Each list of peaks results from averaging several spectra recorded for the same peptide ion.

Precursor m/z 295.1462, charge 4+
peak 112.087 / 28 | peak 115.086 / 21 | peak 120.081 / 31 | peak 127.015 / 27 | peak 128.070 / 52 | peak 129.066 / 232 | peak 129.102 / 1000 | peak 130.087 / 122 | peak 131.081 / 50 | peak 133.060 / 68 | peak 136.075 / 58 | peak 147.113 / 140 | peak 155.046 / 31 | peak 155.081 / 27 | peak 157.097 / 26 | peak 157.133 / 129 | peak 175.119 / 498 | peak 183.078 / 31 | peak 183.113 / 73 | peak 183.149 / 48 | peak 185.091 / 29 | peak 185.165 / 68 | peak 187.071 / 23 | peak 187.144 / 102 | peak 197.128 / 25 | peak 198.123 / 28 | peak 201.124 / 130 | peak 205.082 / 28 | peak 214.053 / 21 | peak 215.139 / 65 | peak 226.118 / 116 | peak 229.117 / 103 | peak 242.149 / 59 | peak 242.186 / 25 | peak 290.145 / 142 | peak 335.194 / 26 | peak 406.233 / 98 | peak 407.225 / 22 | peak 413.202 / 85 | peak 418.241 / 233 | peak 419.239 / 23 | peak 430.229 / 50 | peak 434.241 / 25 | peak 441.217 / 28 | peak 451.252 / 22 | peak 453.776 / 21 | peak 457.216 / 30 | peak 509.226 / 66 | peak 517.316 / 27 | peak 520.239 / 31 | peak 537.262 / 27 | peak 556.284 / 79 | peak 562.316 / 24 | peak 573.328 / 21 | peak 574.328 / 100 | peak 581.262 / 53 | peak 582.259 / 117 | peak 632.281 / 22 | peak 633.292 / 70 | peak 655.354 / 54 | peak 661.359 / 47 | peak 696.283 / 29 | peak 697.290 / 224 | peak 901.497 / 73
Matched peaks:
175.119 y1
290.145 y2
418.241 y3
517.316 y4
574.328 y5
661.359 y6
129.066 b2
242.149 b3
112.087 immonium R-NH3
419.239 y3 M+1
Rank 1: GALDC(cam)SGVKDR, probability 99%
Elemental formula: C46H80N16O18S; Backbone bonds with an ion: 8 of 10; Species: Escherichia coli

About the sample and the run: Taxonomy: Escherichia coli. Fragmented using HCD.